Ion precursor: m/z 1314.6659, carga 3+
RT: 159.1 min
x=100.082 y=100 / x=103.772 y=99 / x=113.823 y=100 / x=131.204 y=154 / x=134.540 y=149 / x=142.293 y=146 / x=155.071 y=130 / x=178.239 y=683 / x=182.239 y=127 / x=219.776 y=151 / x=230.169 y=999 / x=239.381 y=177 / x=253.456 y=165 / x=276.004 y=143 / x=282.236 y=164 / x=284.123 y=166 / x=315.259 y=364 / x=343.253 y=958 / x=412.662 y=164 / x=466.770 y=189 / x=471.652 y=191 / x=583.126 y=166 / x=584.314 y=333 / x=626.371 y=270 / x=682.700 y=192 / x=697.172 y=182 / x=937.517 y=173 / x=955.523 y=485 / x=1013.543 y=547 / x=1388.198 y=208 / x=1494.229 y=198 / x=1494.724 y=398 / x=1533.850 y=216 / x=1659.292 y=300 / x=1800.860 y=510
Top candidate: [TMT6plex]-LPADESLPDC[Carbamidomethyl]VFVEDVAVVC[Carbamidomethyl]EETALITRPGAPSR
How sure: 60%
Measured neutral mass: 3940.976 Da
Interpreted peaks: 230.169 (intact tag) | 343.253 (b(1)) | 1013.543 (y(19)^2) | 955.523 (b(7)) | 1494.724 (y(27)^2 isotope) | 315.259 (a(1)) | 584.314 (y(6)) | 626.371 (b(4)) | 1388.198 (y(25)^2) | 1494.229 (y(27)^2) | 937.517 (b(7)-H2O) | 284.123 (int(PAD))

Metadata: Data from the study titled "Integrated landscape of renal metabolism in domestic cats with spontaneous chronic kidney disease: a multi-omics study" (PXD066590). Biological source: Felis catus. Experimental condition: material: kidney cortex. The peptides come from proteins digested with trypsin. Spectra from Orbitrap Fusion Lumos.